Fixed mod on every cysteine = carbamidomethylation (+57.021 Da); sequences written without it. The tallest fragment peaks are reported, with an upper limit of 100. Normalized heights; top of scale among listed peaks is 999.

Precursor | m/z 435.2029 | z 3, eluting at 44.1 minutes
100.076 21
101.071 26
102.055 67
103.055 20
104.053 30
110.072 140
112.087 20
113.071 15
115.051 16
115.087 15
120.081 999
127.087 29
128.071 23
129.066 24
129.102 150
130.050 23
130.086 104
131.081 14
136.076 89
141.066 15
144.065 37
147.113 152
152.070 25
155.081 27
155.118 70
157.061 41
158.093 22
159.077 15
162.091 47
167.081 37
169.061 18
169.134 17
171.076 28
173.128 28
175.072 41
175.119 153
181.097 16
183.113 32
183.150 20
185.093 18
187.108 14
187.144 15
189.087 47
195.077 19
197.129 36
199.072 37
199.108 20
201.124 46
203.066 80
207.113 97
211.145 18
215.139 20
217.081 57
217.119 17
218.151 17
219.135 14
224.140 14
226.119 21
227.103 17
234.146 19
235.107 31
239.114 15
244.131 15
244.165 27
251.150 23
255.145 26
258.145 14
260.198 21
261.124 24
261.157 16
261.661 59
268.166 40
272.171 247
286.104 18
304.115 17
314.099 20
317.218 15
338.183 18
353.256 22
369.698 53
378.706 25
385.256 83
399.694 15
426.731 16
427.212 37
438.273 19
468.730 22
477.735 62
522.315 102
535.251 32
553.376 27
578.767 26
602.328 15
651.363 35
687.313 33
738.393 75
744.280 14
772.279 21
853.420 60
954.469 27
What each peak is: y1 at 175.12, y2 at 272.17, y3 at 385.26, y4 at 522.32, y4^2 at 261.66, y5 at 651.36, y6 at 738.39, y6^2 at 369.70, y7 at 853.42, y7^2 at 427.21, y8 at 954.47, y8^2 at 477.74, y9^2 at 535.25, y10^2 at 578.77, b2 at 235.11, y1-17 at 158.09, y2-17 at 255.15, y8-18^2 at 468.73, a2 at 207.11, int(SD-28) at 175.07, int(IP-28) at 183.15, int(DT-28) at 189.09, int(DT-18) at 199.07, int(SD) at 203.07, int(IP) at 211.15, int(DT) at 217.08, int(HI) at 251.15, int(SDT-18) at 286.10, int(SDT) at 304.12, imm. E at 102.06, imm. H at 110.07, imm. R-17 at 112.09, imm. F at 120.08
Interpretation: FSDTDSEHIPR (prob. 99%)
PTMs: none; Chemical formula: C55H82N16O21; Error: +2.2 ppm; Bond coverage: 10 of 10; Species: Caenorhabditis elegans

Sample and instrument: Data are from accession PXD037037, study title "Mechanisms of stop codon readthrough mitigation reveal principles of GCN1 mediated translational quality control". Species in the dataset: Caenorhabditis elegans and Homo sapiens. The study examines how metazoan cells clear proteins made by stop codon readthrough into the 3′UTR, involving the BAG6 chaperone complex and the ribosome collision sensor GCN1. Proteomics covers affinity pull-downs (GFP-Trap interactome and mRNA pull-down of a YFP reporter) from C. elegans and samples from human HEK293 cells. Protease used: trypsin. Tandem mass spectra were obtained on Q Exactive HF by means of HCD fragmentation.